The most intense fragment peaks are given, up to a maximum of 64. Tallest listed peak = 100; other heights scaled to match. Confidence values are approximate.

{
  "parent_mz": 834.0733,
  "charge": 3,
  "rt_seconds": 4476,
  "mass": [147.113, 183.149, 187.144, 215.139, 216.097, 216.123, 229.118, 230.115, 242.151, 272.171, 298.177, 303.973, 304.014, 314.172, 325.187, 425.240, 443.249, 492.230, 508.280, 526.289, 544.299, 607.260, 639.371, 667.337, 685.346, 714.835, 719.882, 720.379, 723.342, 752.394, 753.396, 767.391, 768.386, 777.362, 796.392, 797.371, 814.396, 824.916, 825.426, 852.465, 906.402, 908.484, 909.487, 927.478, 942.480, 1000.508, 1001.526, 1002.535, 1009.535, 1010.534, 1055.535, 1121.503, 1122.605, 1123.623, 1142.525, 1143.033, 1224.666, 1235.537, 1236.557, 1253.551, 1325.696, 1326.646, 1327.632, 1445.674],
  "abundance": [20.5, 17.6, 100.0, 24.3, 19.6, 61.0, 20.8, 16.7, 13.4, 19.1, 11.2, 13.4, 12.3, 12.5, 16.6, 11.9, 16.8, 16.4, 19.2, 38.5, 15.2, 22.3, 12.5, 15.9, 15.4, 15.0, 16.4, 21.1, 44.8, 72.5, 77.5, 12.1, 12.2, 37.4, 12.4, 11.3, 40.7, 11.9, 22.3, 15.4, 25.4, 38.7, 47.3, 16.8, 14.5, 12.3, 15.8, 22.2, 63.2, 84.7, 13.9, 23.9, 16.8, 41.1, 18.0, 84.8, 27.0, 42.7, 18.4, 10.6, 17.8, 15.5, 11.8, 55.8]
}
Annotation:
  147.113 y1+
  492.230 y4+
  607.260 y5+
  777.362 y7+
  906.402 y8+
  1121.503 y10+
  1235.537 y11+
  1445.674 y13+
  723.342 y13++
  230.115 b2+
  685.346 b7+
  814.396 b8+
  927.478 b9+
  1055.535 b10+
  714.835 y13-NH3++
  667.337 b7-H2O+
  797.371 b8-NH3+
  314.172 ALE internal
  325.187 PLN internal
Sequence: TQDGVALEIQPLNSQEGIDSEEK, probability 99%
Mods: none
Formula: C104H170N28O43
Calculated mass: 2499.1977 Da
Bond coverage: 12 of 22
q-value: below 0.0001
Protein match: Plasma membrane calcium-transporting ATPase 4 (ATP2B4, D3K0R6)
Species: Bos taurus

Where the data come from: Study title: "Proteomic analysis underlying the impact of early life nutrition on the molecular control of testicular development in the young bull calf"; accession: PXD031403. The sample was sourced from Bos taurus. Recorded for this sample: material: testes parenchyma. Protease: trypsin. Instrument used: Q Exactive. Fragmentation used: HCD.